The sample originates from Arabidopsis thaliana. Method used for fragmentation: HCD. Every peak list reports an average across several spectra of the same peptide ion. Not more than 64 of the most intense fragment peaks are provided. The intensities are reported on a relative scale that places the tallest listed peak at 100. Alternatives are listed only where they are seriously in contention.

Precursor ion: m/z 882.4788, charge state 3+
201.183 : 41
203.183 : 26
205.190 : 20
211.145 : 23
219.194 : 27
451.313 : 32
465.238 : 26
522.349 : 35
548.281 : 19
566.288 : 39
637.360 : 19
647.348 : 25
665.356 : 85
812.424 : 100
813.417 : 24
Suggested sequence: (itraq8)-C(cam)TVFPLVQNQQFEEVAK(itraq8) (prob. 90%)
PTMs: an iTRAQ 8-plex tag on the N-terminus, carbamidomethylation on C1 and an iTRAQ 8-plex tag on K17
Intensity explained: 79%
Backbone bonds with an ion: 6 of 16
Species: Arabidopsis thaliana
Peak assignments: 451.313 (y1), 522.349 (y2), 465.238 (b1), 566.288 (b2), 665.356 (b3), 812.424 (b4), 548.281 (b2-H2O), 647.348 (b3-H2O), 637.360 (a3), 211.145 (int. PL), 813.417 (b4+i)